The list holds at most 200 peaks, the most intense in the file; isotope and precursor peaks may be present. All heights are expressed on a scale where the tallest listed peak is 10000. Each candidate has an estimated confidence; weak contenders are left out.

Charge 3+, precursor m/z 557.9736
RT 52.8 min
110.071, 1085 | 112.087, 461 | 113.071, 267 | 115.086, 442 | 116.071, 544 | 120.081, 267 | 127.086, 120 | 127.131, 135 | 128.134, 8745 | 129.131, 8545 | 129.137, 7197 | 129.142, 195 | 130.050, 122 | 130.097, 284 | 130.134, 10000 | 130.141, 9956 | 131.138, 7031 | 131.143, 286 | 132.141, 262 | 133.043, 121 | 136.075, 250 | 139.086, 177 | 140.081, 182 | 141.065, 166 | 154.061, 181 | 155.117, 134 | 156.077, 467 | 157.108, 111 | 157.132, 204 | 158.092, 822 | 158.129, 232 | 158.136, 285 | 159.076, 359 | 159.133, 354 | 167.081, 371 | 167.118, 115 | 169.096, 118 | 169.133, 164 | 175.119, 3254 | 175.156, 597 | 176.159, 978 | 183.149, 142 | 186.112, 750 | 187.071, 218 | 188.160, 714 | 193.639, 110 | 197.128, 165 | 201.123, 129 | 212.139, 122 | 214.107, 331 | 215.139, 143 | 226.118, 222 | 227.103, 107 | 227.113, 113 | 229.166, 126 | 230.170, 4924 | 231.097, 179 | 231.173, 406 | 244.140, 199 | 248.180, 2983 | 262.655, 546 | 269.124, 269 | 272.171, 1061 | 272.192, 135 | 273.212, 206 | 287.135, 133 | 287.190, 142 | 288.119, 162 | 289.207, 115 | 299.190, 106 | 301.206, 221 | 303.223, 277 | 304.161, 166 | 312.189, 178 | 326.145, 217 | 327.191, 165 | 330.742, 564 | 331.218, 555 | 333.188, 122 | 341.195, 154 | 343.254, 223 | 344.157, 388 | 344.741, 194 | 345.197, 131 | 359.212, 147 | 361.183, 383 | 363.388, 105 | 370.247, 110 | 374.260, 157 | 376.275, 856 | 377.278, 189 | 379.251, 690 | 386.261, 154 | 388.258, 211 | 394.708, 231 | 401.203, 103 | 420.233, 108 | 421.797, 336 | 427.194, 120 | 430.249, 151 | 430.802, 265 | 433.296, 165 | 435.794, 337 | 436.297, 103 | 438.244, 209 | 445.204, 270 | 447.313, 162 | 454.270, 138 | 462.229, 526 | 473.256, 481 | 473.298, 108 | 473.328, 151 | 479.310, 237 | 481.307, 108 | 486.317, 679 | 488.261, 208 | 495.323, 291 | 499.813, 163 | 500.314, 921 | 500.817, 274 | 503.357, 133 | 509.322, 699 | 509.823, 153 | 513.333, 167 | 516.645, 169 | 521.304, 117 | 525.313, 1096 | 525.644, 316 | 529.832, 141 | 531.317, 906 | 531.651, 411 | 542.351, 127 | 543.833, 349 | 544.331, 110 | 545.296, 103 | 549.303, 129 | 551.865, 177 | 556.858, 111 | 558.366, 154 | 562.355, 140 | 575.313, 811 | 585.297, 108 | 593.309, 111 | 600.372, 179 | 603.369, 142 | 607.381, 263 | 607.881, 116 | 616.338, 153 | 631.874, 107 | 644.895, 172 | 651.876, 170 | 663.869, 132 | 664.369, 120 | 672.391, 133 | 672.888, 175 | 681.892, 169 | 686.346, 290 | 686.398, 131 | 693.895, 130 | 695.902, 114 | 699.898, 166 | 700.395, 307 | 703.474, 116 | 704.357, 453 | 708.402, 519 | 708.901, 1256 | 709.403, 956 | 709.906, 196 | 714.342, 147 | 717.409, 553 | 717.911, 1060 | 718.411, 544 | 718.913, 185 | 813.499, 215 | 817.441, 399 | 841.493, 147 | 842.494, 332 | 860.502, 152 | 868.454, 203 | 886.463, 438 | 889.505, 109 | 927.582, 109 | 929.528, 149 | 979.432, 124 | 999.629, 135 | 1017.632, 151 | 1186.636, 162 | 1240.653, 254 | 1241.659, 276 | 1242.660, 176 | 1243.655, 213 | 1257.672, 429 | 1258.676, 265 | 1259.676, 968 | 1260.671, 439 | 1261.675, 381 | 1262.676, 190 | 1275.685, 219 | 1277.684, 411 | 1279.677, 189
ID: (tmt)-TK(tmt)S(ph)LEITGER - 0.99
Chemical formula: C63[13C]8H125N16[15N]2O25P
Mass error: -1.2 ppm
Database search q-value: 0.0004
Source protein: Zinc finger CCCH domain-containing protein 13 (ZC3H13, Q5T200)
Protein positions: 1238-1247
Assignments:
112.087: imm(R-NH3)
127.131: tag reporter
128.134: tag reporter
129.131: tag reporter
129.137: tag reporter
129.142: tag reporter
130.134: tag reporter
130.141: tag reporter
131.138: tag reporter
131.143: tag reporter
132.141: tag reporter isotope
157.108: y1-H2O
158.092: y1-NH3
175.119: y1
230.170: intact tag
231.173: intact tag isotope
287.135: y2-NH3
288.119: internal TGE
303.223: a1
304.161: y2
331.218: b1
344.157: y3-NH3
344.741: b2 2+
361.183: y3
379.251: b3-H3PO4 2+
401.203: internal EITG
435.794: b4-H3PO4 2+
436.297: b4-H3PO4 2+ isotope
445.204: y4-NH3
462.229: y4
500.314: b5-H3PO4 2+
500.817: b5-H3PO4 2+ isotope
525.313: precursor-H3PO4 3+
525.644: precursor-H3PO4 3+ isotope
549.303: b5 2+
575.313: y5
607.381: b7-H3PO4 2+
607.881: b7-H3PO4 2+ isotope
686.346: y6-H2O
704.357: y6
817.441: y7
886.463: y8-H3PO4
999.629: b5-H3PO4

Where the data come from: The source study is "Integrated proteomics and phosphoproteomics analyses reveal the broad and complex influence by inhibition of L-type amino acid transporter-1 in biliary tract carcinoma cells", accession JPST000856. Sample: Homo sapiens. Sample conditions: strain: KKU-100; material: biliary tract cancer cells; extract: IMAC phosphopeptide enrichment. Proteolytic enzyme: trypsin. Data were collected on Q Exactive.